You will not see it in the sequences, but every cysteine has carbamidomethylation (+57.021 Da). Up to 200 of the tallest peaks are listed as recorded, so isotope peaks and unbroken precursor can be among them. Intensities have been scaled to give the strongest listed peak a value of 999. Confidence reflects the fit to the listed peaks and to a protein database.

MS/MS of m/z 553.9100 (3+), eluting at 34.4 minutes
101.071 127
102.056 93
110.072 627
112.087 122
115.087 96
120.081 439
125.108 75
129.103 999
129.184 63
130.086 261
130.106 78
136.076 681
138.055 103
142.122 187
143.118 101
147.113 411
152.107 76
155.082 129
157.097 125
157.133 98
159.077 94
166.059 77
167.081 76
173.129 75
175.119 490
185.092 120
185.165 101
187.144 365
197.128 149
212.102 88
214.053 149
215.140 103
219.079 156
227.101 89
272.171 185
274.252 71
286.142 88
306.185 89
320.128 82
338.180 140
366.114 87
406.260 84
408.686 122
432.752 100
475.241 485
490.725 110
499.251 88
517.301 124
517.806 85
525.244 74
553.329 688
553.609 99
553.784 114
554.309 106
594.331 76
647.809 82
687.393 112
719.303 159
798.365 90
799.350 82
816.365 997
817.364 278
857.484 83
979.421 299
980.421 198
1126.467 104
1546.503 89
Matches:
- LTTM[Oxidation]AM[Oxidation]YPEDHYR [99%]
PTMs: oxidation on M4 and oxidation on M6 | Chemical formula: C71H106N18O24S2 | Monoisotopic mass: 1658.7069 Da | Explained intensity: 47% | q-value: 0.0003 | Measured neutral mass: 1658.708 Da | Residues whose order the peaks leave open: L1-T2, T3-A5, E9-D10
Peak identities: immonium E 102.056, immonium H 110.072, immonium R-NH3 112.087, immonium Y 136.076, y1 175.119, a2 187.144, b2-H2O 197.128, b2 215.140, int. M[Oxidation]A 219.079, int. PE 227.101, int. TM[Oxidation]A 320.128, y2 338.180, int. M[Oxidation]AM[Oxidation] 366.114, y6^2 408.686, y3 475.241, y5 719.303, y6-H2O 798.365, y6-NH3 799.350, y6 816.365, y6 13C 817.364, y7 979.421, y7 13C 980.421, y8 1126.467

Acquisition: Sample from Homo sapiens. Conditions of this sample: strain: VCaP; material: prostate cancer cell line. Protease for the digest: trypsin. The instrument in this experiment was Q Exactive Plus; ions were fragmented by HCD.